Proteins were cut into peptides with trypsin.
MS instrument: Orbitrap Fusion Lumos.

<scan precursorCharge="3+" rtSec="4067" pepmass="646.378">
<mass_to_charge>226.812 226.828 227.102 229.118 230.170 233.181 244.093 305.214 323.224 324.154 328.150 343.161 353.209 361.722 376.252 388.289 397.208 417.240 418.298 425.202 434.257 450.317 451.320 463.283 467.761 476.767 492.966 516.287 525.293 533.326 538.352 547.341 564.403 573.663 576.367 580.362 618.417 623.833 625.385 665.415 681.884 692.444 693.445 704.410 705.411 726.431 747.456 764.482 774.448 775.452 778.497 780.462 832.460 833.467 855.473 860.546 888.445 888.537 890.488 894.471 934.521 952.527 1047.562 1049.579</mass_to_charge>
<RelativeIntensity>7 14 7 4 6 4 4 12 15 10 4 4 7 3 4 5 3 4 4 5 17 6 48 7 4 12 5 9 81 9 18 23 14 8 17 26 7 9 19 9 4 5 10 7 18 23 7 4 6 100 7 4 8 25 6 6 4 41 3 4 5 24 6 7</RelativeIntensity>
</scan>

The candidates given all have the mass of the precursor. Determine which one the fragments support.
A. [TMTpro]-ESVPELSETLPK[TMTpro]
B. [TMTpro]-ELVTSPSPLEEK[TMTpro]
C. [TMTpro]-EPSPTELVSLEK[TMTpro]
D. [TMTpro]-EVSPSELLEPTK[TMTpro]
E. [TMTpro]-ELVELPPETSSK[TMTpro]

Best fit: E

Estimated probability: 90%
Fragment annotation: {"y1": 451.320, "y2": 538.352, "y3": 625.385, "y4": 726.431, "y5": 855.473, "y6": 952.527, "y6^2": 476.767, "y7": 1049.579, "y7^2": 525.293, "b1": 434.257, "b2": 547.341, "b4": 775.452, "b5": 888.537, "y6-H2O": 934.521, "y6-H2O^2": 467.761, "y7-H2O^2": 516.287, "a3": 618.417, "a4": 747.456, "a5": 860.546, "internal PE": 227.102, "internal VE": 229.118, "internal PPE": 324.154, "internal PET": 328.150, "internal PPET": 425.202, "whole tag": 305.214}